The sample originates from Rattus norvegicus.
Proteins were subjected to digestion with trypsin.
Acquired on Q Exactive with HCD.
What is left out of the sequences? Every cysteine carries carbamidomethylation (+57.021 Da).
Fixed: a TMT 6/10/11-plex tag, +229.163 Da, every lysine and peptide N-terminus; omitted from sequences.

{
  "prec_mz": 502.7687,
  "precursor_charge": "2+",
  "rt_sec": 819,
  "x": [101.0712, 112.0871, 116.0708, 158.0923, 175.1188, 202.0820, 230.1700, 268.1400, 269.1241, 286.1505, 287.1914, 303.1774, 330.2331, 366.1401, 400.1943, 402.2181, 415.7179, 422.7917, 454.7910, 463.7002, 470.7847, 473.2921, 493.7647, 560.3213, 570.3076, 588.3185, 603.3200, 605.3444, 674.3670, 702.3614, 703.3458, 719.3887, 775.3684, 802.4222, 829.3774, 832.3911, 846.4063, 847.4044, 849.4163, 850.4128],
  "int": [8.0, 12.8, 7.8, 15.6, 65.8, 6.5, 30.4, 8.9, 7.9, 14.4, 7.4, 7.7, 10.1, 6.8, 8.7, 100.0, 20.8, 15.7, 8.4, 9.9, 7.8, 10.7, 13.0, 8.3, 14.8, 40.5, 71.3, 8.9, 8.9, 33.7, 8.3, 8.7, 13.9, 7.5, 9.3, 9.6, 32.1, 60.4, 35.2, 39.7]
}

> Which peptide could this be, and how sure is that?
GDVSNQR (confidence 99%)

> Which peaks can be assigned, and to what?
175.1188 y1; 303.1774 y2; 603.3200 y5; 287.1914 b1; 402.2181 b2; 588.3185 b4; 702.3614 b5; 158.0923 y1-NH3; 286.1505 y2-NH3; 400.1943 y3-NH3; 570.3076 b4-H2O; 473.2921 a3; 560.3213 a4; 674.3670 a5; 493.7647 prec-H2O²⁺; 202.0820 int. SN; 101.0712 immonium Q; 112.0871 immonium R-NH3; 230.1700 cleaved tag

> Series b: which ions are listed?
b1, b2, b4 and b5.

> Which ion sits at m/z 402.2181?
The peak at m/z 402.2181 comes from b2, that is, the first 2 residues (GD), charge 1+.

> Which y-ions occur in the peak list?
y1, y2 and y5.